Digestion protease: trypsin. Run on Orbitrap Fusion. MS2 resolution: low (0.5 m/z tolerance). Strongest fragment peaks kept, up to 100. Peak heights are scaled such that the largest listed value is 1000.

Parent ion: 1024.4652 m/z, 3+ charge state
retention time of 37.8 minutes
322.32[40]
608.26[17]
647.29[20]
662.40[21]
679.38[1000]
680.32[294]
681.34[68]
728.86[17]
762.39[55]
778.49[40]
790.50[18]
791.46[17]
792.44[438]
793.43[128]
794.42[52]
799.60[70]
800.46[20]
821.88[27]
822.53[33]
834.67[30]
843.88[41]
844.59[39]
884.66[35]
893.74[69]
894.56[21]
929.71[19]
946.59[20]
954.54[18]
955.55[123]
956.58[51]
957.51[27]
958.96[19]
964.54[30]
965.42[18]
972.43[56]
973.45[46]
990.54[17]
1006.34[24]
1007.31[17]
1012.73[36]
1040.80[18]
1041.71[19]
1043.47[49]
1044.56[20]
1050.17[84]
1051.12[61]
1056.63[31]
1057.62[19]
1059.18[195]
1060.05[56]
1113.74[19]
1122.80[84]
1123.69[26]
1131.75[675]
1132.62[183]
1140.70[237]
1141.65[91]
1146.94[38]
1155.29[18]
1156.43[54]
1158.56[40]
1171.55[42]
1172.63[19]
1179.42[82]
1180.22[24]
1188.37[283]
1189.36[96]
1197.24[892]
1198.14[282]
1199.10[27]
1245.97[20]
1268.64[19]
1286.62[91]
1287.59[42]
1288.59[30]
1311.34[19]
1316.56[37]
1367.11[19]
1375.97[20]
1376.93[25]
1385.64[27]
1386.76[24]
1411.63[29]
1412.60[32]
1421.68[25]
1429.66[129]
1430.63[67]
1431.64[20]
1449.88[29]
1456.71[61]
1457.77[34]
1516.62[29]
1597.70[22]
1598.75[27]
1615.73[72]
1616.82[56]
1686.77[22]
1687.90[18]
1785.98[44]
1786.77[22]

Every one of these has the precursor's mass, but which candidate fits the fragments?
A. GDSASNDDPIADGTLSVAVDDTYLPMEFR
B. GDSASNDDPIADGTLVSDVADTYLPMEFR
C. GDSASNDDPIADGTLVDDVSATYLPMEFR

The answer is A.

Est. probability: 0.99
Marked peaks: y2+ (322.32), b7+ (647.29), y5-NH3+ (662.40), y5+ (679.38), y5+ iso1 (680.32), b8+ (762.39), y13++ (778.49), y6+ (792.44), y6+ iso1 (793.43), y14++ (821.88), b18++ (843.88), y7+ (955.55), y7+ iso1 (956.58), b10+ (972.43), b11+ (1043.47), b11+ iso1 (1044.56), b22-H2O++ (1050.17), y8+ (1056.63), y8+ iso1 (1057.62), b22++ (1059.18), b23-H2O++ (1131.75), b23++ (1140.70), b12+ (1158.56), y9+ (1171.55), y9+ iso1 (1172.63), b24-H2O++ (1188.37), b24++ (1197.24), y10+ (1286.62), y10+ iso1 (1287.59), b14+ (1316.56), y11+ (1385.64), y11+ iso1 (1386.76), b15-H2O+ (1411.63), b15-NH3+ (1412.60), b15+ (1429.66), b15+ iso1 (1430.63), y12+ (1456.71), y12+ iso1 (1457.77), b16+ (1516.62), b17-H2O+ (1597.70), b17-NH3+ (1598.75), b17+ (1615.73), b17+ iso1 (1616.82), b18+ (1686.77), b18+ iso1 (1687.90), b19+ (1785.98)